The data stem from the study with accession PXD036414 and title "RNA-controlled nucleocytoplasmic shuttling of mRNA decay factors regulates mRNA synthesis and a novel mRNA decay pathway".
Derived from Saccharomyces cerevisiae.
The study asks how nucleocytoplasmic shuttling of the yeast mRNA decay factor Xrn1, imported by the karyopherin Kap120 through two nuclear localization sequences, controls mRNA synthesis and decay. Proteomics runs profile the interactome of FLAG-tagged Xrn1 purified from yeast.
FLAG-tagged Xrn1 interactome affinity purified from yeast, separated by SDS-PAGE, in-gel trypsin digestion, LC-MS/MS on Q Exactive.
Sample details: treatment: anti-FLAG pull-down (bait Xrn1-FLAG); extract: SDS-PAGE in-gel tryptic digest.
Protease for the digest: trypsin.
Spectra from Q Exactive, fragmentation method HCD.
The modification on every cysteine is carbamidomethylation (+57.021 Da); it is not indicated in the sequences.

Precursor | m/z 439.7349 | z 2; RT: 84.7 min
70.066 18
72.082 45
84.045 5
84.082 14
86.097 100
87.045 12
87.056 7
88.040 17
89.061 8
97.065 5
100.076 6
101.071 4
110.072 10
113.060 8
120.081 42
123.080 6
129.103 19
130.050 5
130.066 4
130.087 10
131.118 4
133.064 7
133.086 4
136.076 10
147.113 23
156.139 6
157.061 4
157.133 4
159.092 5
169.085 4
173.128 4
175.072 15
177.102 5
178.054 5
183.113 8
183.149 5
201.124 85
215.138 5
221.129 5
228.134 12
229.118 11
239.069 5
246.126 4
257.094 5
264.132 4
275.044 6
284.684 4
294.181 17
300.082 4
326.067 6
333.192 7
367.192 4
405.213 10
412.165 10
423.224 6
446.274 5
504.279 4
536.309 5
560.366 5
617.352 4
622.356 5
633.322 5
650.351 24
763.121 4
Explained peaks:
y1 147.113
y2 294.181
y3 423.224
y4 536.309
y5 650.351
b2 229.118
y1-H2O 129.103
y1-NH3 130.087
y3-H2O 405.213
y5-NH3 633.322
a1 88.040
a2 201.124
LN internal 228.134
imm(E-H2O) 84.045
imm(K-NH3) 84.082
imm(L/I) 86.097
imm(N) 87.056
imm(F) 120.081
Candidate: DLNIEFK - almost certain, 99%
Modified residues: none; Monoisotopic mass: 877.4545 Da; Precursor error: +0.8 ppm